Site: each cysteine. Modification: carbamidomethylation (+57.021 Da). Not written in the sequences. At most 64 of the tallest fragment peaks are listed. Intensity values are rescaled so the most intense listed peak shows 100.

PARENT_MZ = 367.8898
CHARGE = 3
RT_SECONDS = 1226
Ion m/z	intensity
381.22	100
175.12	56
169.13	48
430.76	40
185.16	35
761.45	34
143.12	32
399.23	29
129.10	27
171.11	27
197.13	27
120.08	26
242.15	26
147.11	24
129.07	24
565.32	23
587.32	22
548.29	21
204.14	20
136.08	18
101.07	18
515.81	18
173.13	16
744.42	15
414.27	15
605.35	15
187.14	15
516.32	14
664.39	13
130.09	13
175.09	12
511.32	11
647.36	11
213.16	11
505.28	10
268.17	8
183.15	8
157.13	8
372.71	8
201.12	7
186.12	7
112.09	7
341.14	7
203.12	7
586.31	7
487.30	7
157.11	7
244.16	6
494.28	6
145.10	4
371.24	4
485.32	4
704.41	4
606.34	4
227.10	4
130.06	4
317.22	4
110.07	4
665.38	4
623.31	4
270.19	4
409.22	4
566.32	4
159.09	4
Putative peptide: AGIVPVSFRR
Certainty: uncertain, 45%
Other possibilities: AGIVPVAYRR [uncertain, 45%]
The evidence is split between these peptides.
Peak assignments, taking the likeliest candidate: 101.07 is a(2); 112.09 is immonium R-NH3; 120.08 is immonium F; 129.07 is b(2); 143.12 is int(GI-CO); 157.11 is y(1)-H2O; 169.13 is int(VP-CO); 171.11 is int(GI); 175.12 is y(1); 185.16 is int(IV-CO); 197.13 is int(VP); 213.16 is int(IV); 242.15 is b(3); 372.71 is y(6)-NH3 2+; 381.22 is y(6) 2+; 430.76 is y(7) 2+; 487.30 is y(8) 2+; 515.81 is y(9) 2+; 548.29 is y(4)-NH3; 565.32 is y(4); 647.36 is y(5)-NH3; 664.39 is y(5); 744.42 is y(6)-NH3; 761.45 is y(6)

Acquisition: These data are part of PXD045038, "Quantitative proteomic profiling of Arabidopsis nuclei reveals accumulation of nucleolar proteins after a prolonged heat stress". The sample was sourced from Arabidopsis thaliana. Sample conditions: strain: Col-0; material: seedling nuclei; time: 15-day-old seedlings; medium: MS medium with 1% sucrose; extract: nuclear protein extract. Proteins were cut into peptides with trypsin. The measurements were made on Q Exactive Plus.